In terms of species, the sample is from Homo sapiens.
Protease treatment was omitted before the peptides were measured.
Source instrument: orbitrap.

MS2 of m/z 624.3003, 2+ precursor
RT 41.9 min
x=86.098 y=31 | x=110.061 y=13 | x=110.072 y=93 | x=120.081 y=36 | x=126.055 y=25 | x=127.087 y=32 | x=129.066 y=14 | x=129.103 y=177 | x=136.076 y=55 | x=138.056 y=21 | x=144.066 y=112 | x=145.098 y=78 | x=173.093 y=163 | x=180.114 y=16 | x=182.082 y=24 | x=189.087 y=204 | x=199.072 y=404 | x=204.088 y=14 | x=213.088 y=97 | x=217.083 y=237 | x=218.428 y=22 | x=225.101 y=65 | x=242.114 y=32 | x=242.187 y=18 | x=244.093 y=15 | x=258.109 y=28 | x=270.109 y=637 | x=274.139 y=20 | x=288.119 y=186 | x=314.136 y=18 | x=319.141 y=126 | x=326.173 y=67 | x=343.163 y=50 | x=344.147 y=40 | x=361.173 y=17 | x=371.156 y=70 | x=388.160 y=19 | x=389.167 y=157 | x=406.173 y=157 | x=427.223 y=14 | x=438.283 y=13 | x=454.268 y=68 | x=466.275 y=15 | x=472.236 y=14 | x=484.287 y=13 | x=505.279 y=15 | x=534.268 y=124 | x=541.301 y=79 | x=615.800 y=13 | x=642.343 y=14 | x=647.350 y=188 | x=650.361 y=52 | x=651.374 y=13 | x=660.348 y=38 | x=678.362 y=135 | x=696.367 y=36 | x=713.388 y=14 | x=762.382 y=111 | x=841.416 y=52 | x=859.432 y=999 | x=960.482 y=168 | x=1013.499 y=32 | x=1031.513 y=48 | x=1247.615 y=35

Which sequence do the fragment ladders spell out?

Precursor record: m/z 624.3003 | charge 2+ | neutral mass 1246.586 Da.

The y series goes from the C-terminus, and its starting value is water plus a proton (19.018):
y1 182.082: +163.064 = Y
y2 319.141: +137.059 = H
y3 406.173: +87.032 = S
y4 534.268: +128.095 = K
y5 647.350: +113.082 = L/I
y6 762.382: +115.032 = D
y7 859.432: +97.050 = P
y8 960.482: +101.050 = T
y9 1031.513: +71.031 = A
The last y ion falls 216.08 short of MH+, which corresponds to a gap that fits C + L/I, or D + T, or E + S (order open)

The b ions, taken from the N-terminus, build up from a proton (1.007):
b2 217.083: +216.076 = a gap that fits C + L/I, or D + T, or E + S (order open)
b3 288.119: +71.036 = A
b4 389.167: +101.048 = T

Together the steps give {216.076}ATPDLKSHY, with each open stretch written as its mass. L stands for leucine or isoleucine, which have the same mass.

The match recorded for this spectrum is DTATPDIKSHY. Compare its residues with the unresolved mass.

DT weighs 216.075, for the gap of 216.076.
Calculated mass 1246.583 Da; observed 1246.586 Da.

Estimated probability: 0.99
Peaks accounted for:
182.082: y1
319.141: y2
406.173: y3
534.268: y4
647.350: y5
762.382: y6
859.432: y7
960.482: y8
1031.513: y9
217.083: b2
288.119: b3
389.167: b4
388.160: y3-18
841.416: y7-18
472.236: y8-17^2
1013.499: y9-18
199.072: b2-18
270.109: b3-18
371.156: b4-18
189.087: a2
361.173: a4
145.098: int. TA-28
173.093: int. TA
213.088: int. PD
225.101: int. SH
242.187: int. IK
274.139: int. TAT
314.136: int. TPD
326.173: int. PDI
427.223: int. TPDI
454.268: int. PDIK
466.275: int. IKSH
541.301: int. PDIKS
678.362: int. PDIKSH
86.098: L/I immonium
110.072: H immonium
136.076: Y immonium